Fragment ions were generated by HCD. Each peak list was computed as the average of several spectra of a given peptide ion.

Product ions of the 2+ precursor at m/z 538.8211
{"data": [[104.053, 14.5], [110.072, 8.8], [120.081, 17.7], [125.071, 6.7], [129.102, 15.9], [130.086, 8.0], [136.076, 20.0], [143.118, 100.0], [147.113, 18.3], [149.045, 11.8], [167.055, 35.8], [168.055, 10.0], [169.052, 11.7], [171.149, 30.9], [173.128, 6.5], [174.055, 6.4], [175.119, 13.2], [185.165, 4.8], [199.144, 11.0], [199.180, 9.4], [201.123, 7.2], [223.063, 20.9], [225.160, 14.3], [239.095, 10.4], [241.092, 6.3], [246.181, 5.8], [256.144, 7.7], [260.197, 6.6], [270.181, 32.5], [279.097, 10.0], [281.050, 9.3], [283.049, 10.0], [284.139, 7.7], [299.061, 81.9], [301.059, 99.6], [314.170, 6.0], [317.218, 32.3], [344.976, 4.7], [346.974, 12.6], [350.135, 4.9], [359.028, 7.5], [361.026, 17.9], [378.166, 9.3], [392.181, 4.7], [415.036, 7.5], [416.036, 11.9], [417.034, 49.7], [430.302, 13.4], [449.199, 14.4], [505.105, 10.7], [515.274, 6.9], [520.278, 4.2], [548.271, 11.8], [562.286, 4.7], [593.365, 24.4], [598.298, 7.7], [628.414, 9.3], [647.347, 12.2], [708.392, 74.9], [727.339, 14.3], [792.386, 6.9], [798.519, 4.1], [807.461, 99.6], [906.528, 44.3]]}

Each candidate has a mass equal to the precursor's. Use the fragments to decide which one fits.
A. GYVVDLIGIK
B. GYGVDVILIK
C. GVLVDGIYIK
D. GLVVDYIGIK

Result: D, GLVVDYIGIK. Matches among the b and y ions: 5 for A, 2 for B, 6 for C and 9 for D.

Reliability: 99%
Assignments:
| m/z | ion |
|---|---|
| 129.102 | y1-H2O+ |
| 130.086 | y1-NH3+ |
| 136.076 | immonium Y |
| 143.118 | a2+ |
| 147.113 | y1+ |
| 260.197 | y2+ |
| 270.181 | b3+ |
| 314.170 | internal VVD |
| 317.218 | y3+ |
| 378.166 | internal VDY |
| 392.181 | internal DYI |
| 430.302 | y4+ |
| 449.199 | internal DYIG |
| 593.365 | y5+ |
| 708.392 | y6+ |
| 807.461 | y7+ |
| 906.528 | y8+ |